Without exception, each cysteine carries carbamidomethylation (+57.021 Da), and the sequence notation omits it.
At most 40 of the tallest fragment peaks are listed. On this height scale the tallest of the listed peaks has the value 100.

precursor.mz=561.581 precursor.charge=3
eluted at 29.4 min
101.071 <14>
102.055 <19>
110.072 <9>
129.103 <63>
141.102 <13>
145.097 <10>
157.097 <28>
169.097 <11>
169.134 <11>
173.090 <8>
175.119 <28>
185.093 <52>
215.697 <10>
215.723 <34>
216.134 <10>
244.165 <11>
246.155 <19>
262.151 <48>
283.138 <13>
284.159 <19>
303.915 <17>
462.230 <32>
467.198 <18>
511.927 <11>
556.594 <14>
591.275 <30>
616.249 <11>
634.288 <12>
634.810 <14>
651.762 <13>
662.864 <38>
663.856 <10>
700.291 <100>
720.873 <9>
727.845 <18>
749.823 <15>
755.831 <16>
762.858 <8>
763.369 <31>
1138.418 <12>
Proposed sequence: SPVPAEDESHEQDSR
Confidence: confident
Formula: C67H103N21O30
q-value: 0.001
Measured neutral mass: 1681.721 Da
Peptide ends: one end was not made by the enzyme
Order not shown by the fragments: S1-P2, E6-H10, E11-D13
Peak annotations:
175.119	y1
262.151	y2
634.288	y5
616.249	y10++
651.762	y11++
700.291	y12++
467.198	y12+++
749.823	y13++
185.093	b2
284.159	b3
157.097	a2
101.071	Imm-Q
102.055	Imm-E
110.072	Imm-H

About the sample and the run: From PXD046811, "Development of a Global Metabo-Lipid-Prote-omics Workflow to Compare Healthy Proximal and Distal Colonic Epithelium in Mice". In terms of species, the sample is from Mus musculus. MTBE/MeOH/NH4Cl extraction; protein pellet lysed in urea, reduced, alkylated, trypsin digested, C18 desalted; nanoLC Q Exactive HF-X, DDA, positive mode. Protein digestion was performed with trypsin. Mass spectrometer Q Exactive HF-X, fragmentation HCD.